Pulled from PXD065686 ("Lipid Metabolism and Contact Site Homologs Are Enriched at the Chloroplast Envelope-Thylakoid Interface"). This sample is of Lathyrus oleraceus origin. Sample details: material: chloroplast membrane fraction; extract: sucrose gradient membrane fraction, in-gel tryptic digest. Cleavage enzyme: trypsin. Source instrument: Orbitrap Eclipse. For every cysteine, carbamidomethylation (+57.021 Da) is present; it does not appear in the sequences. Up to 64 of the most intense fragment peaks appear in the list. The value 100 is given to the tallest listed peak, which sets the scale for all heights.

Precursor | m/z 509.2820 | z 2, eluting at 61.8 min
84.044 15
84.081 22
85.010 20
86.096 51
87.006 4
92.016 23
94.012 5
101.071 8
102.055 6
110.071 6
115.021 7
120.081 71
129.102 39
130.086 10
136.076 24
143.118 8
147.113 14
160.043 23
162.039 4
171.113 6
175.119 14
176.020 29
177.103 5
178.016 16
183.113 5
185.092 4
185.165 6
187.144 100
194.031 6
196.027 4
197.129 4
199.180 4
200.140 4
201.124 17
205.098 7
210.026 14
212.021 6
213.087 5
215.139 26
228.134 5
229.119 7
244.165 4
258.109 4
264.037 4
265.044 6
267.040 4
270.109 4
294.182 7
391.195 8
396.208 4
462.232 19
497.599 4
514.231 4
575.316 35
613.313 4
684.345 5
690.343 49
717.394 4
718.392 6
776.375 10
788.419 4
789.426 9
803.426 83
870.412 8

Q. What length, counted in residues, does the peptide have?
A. The peptide has 9 residues.

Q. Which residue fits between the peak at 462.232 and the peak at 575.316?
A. With a residue mass of 113.084, leucine or isoleucine (L/I) matches the gap of 113.084.

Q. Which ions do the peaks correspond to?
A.
ion	m/z
y1	175.12
y3	391.20
y4	462.23
y5	575.32
y6	690.34
y7	803.43
b2	215.14
b2-H2O	197.13
a2	187.14
int. LD-CO	201.12
int. LD	229.12
immonium E-H2O	84.04
immonium L/I	86.10
immonium E	102.06

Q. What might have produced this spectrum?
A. TLLDLASER (confident, 99%)